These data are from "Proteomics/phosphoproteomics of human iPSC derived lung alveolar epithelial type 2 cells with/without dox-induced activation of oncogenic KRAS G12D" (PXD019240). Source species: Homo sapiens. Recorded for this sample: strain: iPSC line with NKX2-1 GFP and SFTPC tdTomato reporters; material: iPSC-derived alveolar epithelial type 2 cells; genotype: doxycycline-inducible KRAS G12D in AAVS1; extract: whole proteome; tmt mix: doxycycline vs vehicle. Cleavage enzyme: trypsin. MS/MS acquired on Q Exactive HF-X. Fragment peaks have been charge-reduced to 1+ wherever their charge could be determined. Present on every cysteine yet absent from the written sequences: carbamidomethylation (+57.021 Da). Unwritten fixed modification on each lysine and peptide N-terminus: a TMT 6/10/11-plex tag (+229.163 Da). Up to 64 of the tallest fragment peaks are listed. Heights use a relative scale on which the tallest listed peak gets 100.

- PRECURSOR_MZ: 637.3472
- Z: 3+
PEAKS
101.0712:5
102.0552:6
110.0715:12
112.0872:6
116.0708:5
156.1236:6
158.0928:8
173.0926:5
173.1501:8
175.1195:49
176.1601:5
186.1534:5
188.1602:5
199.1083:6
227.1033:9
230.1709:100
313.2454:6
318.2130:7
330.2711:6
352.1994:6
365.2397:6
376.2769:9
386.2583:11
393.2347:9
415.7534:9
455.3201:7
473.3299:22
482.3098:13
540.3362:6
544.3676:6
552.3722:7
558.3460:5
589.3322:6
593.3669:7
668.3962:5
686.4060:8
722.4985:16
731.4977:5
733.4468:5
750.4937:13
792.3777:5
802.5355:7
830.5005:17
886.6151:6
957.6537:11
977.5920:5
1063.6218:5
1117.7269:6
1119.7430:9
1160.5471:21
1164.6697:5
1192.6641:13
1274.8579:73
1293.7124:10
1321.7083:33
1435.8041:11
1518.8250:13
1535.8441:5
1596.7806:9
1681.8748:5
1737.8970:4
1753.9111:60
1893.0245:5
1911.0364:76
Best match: YKPESEELTAER
Probability correct: 0.99
Elemental formula: C78[13C]8H138N18[15N]2O28
Calculated monoisotopic mass: 1909.0199 Da
Precursor mass error: -0.0 ppm
Share of listed intensity explained: 38%
Bonds covered: 7 of 11
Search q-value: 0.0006
Protein: Protein disulfide-isomerase (P4HB, P07237)
Location: 327-338
Protein's organism: Homo sapiens
Order taken from the database: P3-S5, L8-T9, A10-E11
Annotated peaks: 102.0552 = Imm-E, 112.0872 = Imm-R-NH3, 158.0928 = y1-NH3, 175.1195 = y1, 230.1709 = intact tag, 365.2397 = a1, 393.2347 = b1, 589.3322 = y5, 722.4985 = a2, 750.4937 = b2, 1063.6218 = b5, 1160.5471 = y10, 1164.6697 = a6, 1192.6641 = b6, 1293.7124 = a7, 1321.7083 = b7, 1518.8250 = b9-NH3, 1535.8441 = b9